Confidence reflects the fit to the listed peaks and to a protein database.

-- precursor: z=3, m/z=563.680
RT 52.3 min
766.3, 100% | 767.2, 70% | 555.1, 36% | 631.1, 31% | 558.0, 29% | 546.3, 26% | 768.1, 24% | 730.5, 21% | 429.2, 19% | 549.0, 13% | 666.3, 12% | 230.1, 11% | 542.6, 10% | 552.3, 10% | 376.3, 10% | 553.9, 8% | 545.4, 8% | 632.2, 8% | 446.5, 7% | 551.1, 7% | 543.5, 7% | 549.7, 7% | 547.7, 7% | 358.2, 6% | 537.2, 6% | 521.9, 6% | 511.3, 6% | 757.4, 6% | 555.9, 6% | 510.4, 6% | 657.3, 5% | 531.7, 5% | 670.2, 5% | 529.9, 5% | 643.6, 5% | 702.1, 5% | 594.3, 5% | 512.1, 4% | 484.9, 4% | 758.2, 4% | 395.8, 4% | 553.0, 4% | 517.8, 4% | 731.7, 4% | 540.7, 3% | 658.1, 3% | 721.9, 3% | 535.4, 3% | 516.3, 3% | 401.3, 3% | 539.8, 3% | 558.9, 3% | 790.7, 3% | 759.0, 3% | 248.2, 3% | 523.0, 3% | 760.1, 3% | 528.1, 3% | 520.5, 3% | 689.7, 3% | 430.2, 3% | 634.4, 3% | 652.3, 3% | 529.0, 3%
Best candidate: (tmt)-GAAPGSQTGK(tmt)K(tmt) - 0.99
Calculated monoisotopic mass: 1688.0190 Da; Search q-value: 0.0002; Protein match: Zinc finger protein 592 (ZNF592, Q92610); Organism: Homo sapiens
Assigned peaks: y1 (376.3); y3 (790.7); y6(2+) (553.9); y8(2+) (631.1); y9(2+) (666.3); b3 (429.2); a3 (401.3); precursor-18(3+) (558.0); b3 M+1 (430.2)

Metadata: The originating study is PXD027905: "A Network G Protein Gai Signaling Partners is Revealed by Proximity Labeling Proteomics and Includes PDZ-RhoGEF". In terms of species, the sample is from Homo sapiens. The proteins were cleaved with trypsin. The measurements used Orbitrap Fusion as the mass spectrometer and CID for fragmentation. Low-resolution MS/MS; allow 0.5 m/z on fragment masses.